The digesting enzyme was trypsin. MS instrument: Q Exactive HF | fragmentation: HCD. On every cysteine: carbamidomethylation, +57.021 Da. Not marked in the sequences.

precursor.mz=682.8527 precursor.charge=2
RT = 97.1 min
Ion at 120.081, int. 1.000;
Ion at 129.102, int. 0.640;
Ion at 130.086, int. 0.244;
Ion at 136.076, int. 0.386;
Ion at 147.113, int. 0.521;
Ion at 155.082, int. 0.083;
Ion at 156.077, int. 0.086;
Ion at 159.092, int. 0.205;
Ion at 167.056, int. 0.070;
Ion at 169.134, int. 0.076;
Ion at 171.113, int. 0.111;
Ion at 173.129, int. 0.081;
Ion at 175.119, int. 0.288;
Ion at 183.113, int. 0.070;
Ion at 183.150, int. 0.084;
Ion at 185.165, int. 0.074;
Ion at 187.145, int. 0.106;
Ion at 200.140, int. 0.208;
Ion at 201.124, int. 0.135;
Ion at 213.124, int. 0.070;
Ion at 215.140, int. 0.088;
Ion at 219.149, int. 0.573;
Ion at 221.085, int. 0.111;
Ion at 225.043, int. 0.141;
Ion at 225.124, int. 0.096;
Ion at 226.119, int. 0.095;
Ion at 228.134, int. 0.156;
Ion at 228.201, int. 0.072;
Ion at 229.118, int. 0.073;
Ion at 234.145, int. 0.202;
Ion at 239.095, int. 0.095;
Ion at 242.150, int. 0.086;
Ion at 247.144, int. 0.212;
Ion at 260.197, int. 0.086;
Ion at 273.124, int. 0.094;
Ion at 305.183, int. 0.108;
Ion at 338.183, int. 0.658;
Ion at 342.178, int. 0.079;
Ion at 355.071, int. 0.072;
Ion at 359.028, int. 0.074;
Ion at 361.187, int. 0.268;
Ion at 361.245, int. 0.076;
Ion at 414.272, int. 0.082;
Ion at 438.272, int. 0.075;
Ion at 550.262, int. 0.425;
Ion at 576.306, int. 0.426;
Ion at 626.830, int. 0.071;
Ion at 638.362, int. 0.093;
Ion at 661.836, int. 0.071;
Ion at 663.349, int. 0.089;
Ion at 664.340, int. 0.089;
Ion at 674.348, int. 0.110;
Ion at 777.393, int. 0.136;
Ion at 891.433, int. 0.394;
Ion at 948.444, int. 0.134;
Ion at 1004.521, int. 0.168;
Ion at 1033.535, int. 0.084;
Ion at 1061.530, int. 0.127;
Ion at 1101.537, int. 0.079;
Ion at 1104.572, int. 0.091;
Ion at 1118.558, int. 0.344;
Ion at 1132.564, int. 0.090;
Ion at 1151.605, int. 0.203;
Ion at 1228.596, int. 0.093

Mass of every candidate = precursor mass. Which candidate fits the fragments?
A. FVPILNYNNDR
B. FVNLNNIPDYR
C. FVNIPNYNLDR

B

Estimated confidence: near certain
Peak assignments: imm F at 120.081, y(2) at 338.183, a(2) at 219.149, y(4) at 550.262, y(7) at 891.433, imm Y at 136.076, y(9) at 1118.558, y(1) at 175.119, b(3) at 361.187, b(2) at 247.144, int. NL-CO at 200.140, y(8) at 1004.521, int. NL at 228.134, y(6) at 777.393, y(5) at 663.349, y(9)-NH3 at 1101.537, int. NLN at 342.178